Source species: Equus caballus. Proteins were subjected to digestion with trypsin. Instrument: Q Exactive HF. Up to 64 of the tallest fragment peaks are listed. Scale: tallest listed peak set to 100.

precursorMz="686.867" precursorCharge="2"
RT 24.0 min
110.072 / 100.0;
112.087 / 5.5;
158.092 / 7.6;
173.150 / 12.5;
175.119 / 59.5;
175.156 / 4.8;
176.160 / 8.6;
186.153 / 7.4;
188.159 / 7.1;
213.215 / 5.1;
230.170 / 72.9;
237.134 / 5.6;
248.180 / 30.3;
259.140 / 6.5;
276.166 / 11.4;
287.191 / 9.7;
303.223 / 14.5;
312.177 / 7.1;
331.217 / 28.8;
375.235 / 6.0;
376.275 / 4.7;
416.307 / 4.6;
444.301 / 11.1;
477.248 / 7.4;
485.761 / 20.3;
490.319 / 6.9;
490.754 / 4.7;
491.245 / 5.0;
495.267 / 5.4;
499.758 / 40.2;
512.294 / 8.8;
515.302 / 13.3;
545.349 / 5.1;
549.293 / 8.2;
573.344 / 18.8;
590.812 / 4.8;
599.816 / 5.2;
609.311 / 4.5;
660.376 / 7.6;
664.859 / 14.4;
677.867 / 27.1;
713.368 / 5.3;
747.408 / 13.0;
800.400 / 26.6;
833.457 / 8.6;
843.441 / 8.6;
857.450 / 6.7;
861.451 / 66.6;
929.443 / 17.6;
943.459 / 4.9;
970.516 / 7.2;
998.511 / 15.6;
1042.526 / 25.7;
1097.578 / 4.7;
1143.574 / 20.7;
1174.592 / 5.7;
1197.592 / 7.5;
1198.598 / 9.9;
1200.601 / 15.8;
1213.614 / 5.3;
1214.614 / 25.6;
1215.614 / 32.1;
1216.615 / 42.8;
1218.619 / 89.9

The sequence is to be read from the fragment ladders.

Since the precursor at m/z 686.867 has charge 2+, its neutral mass is 1371.719 Da.

y series, read from the C-terminus, starting from water plus a proton (19.018):
y1 175.119: +156.101 = R
y2 276.166: +101.047 = T
y3 375.235: +99.069 = V
y4 512.294: +137.059 = H
y6 713.368: +201.074 = a gap, perhaps N + S
y7 800.400: +87.032 = S
y8 929.443: +129.043 = E
y9 1042.526: +113.083 = L/I
What remains between the final y ion and the whole peptide (MH+)? 330.20 = T with the terminal +229.16

Starting from a proton (1.007), the b series reads from the N-terminus:
b1 331.217: +330.210 = T with the terminal +229.16
b2 444.301: +113.084 = L/I
b3 573.344: +129.043 = E
b4 660.376: +87.032 = S
b5 747.408: +87.032 = S
b6 861.451: +114.043 = N
b7 998.511: +137.060 = H
b8 1097.578: +99.067 = V
What remains between the final b ion and the whole peptide (MH+, less water)? 257.14 = a gap, perhaps R + T

Answer: the peptide is [+229.1629]-TLESSNHVTR, with calculated mass 1371.731 Da. The masses do not tell L from I, so that choice is not read from the ladders.

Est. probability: 99%
Matched peaks: 110.072 [H immonium]; 112.087 [R-NH3 immonium]; 158.092 [y1-NH3]; 175.119 [y1]; 230.170 [whole tag]; 237.134 [internal-HV]; 259.140 [y2-NH3]; 276.166 [y2]; 303.223 [a1]; 331.217 [b1]; 375.235 [y3]; 416.307 [a2]; 444.301 [b2]; 490.754 [b7-H2O++]; 491.245 [b7-NH3++]; 495.267 [y4-NH3]; 499.758 [b7++]; 512.294 [y4]; 545.349 [a3]; 549.293 [b8++]; 573.344 [b3]; 590.812 [b9-H2O++]; 599.816 [b9++]; 609.311 [y5-NH3]; 660.376 [b4]; 677.867 [parent-H2O++]; 713.368 [y6]; 747.408 [b5]; 800.400 [y7]; 833.457 [a6]; 843.441 [b6-H2O]; 861.451 [b6]; 929.443 [y8]; 970.516 [a7]; 998.511 [b7]; 1042.526 [y9]; 1097.578 [b8]